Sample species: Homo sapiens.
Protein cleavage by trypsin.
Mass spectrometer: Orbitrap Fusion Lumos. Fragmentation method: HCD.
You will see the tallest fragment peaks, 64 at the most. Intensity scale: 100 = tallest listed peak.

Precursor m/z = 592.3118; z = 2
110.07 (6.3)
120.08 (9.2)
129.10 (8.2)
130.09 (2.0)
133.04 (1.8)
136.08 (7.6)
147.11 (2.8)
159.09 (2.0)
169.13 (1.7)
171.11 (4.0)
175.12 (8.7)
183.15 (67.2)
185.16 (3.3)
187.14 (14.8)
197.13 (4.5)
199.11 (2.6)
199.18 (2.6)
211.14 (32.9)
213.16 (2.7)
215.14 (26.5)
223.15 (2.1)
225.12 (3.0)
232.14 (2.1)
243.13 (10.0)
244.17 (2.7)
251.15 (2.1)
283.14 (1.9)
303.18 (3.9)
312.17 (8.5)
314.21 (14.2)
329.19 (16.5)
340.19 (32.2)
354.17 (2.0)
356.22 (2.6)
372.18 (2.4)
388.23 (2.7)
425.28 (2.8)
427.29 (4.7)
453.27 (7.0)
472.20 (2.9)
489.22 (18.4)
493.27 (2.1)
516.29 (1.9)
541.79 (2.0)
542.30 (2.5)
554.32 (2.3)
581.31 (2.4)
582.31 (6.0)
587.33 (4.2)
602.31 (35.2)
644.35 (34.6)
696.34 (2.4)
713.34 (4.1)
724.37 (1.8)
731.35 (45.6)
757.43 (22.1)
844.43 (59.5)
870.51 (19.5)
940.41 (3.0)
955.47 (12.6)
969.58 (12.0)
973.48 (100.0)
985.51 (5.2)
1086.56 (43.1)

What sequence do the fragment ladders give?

Taking the precursor at m/z 592.3118 with its charge of 2+, we get a neutral mass of 1182.609 Da.

We read the y series from the C-terminus, starting from water plus a proton (19.018):
y1 175.12: +156.10 = R
y2 232.14: +57.02 = G
y3 329.19: +97.05 = P
y4 489.22: +160.03 = C(+57.02)
y5 602.31: +113.09 = L/I
y6 731.35: +129.04 = E
y7 844.43: +113.08 = L/I
y8 973.48: +129.05 = E
y9 1086.56: +113.08 = L/I
Delta mass, final y ion to intact peptide (MH+): 97.06 = P

b ions read from the N-terminal end; the starting point is a proton (1.007):
b2 211.14: +210.13 = possibly L/I + P (order not shown)
b3 340.19: +129.05 = E
b4 453.27: +113.08 = L/I
b5 582.31: +129.04 = E

For the matched peptide, PLELELC(cam)PGR, the calculated mass is 1182.607 Da. These steps cannot tell L from I.

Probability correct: 99%
Ions assigned:
133.04	immonium C(cam)
175.12	y1+
183.15	a2+
211.14	b2+
225.12	internal LE-H2O
232.14	y2+
243.13	internal LE
312.17	y3-NH3+
329.19	y3+
340.19	b3+
354.17	internal ELE-H2O
356.22	internal LEL
372.18	internal ELE
425.28	a4+
453.27	b4+
472.20	y4-NH3+
489.22	y4+
554.32	a5+
582.31	b5+
602.31	y5+
713.34	y6-H2O+
731.35	y6+
844.43	y7+
955.47	y8-H2O+
973.48	y8+
1086.56	y9+
Probable second peptide in the scan: TLVLIGAQGVGR (2+, m/z 592.36): b2+ 215.14, b3+ 314.21, y4+ 388.23, b4+ 427.29, y5+ 516.29, y6+ 587.33, y7+ 644.35, y8+ 757.43, y9+ 870.51, y10+ 969.58